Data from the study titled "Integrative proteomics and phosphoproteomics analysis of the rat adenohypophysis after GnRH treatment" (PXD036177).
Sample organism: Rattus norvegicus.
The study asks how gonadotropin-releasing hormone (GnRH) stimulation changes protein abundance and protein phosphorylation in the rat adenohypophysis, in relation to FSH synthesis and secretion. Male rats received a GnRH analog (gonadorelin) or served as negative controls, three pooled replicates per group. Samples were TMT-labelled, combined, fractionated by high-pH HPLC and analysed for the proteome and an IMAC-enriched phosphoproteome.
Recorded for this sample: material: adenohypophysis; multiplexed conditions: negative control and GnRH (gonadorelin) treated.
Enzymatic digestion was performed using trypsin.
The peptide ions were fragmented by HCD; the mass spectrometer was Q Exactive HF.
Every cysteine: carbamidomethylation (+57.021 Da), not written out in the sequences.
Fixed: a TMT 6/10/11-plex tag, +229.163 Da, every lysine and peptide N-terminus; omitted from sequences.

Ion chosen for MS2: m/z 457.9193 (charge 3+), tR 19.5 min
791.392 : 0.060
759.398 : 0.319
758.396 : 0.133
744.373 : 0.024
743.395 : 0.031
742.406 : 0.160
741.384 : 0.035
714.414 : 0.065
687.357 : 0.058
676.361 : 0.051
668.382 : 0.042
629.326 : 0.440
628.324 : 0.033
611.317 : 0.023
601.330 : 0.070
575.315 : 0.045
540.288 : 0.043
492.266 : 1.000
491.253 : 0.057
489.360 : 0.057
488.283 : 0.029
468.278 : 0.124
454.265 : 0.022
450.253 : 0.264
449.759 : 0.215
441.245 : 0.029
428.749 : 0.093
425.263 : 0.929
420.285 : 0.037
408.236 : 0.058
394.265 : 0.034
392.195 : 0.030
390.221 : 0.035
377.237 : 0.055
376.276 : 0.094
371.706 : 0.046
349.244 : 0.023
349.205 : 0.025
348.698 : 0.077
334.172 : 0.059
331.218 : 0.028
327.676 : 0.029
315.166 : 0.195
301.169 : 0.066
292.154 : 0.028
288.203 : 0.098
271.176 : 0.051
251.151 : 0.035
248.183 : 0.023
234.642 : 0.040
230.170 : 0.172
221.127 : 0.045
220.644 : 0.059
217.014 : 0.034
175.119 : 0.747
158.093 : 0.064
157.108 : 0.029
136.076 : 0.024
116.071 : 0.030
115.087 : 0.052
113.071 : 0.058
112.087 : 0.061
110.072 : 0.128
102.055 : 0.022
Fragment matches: 175.119 = y1, 288.203 = y2, 488.283 = y4, 575.315 = y5, 676.361 = y6, 791.392 = y7, 331.218 = b1, 468.278 = b2, 234.642 = b2++, 348.698 = b4++, 157.108 = y1-H2O, 158.093 = y1-NH3, 271.176 = y2-NH3, 102.055 = imm(E), 110.072 = imm(H), 112.087 = imm(R-NH3), 230.170 = intact tag
Best hit: THLDTSAELR
Certainty: 0.99
Modified residues: only the fixed ones
Monoisotopic mass: 1370.7357 Da
Precursor error: +0.3 ppm
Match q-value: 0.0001
Protein match: PTPRF interacting protein alpha 2 (Ppfia2, A0A8I6AM56)
Position in protein: 551-560
Precursor neutral mass: 1370.736 Da